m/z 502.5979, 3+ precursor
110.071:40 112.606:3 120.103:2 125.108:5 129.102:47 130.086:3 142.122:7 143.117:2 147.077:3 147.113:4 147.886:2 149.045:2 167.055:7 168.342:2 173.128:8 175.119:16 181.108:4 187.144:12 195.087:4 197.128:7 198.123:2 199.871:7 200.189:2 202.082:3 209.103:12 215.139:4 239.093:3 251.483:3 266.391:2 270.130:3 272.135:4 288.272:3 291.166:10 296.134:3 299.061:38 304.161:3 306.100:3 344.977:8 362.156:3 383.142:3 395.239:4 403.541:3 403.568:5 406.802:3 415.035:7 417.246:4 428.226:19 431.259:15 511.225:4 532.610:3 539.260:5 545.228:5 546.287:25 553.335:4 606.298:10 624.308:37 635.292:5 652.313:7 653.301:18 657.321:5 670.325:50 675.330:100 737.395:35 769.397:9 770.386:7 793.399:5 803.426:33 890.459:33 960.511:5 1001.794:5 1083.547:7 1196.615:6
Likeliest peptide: LTAHSNLVNQHGSK, probability 99%
Elemental formula: C63H104N22O21; Precursor mass error: -1.8 ppm; Bond coverage: 8 of 13; From protein: Erythrocyte membrane protein, putative (A0A5K4F7L8); Residues the ladder does not order: L1-T2, A3-H4, S5-N6, N9-Q10, G12-S13
Identified fragments:
| m/z | ion |
|---|---|
| 670.325 | y6 |
| 129.102 | y1-H2O |
| 110.071 | Imm-H |
| 624.308 | b6 |
| 737.395 | b7 |
| 428.226 | y4 |
| 653.301 | y6-NH3 |
| 187.144 | a2 |
| 291.166 | y3 |
| 606.298 | b6-H2O |
| 769.397 | y7 |
| 197.128 | b2-H2O |
| 1083.547 | y10 |
| 652.313 | y6-H2O |
| 539.260 | y5-NH3 |
| 147.113 | y1 |
| 215.139 | b2 |
| 130.086 | y1-NH3 |
| 296.134 | AHS internal |
| 270.130 | y5-NH3²⁺ |
Apparently also in the isolation window: LSKEEIER, charge 2, m/z 502.27; its peaks: y1 175.119, y2 304.161, y3 417.246, y4 546.287, y5 675.330, y6 803.426, y7 890.459

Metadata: Organism of origin: Schistosoma mansoni. The sample: material: esophageal fragment of adult worm; time: adult, 45 days after mouse infection. The peptides come from proteins digested with trypsin. Acquired on Q Exactive HF.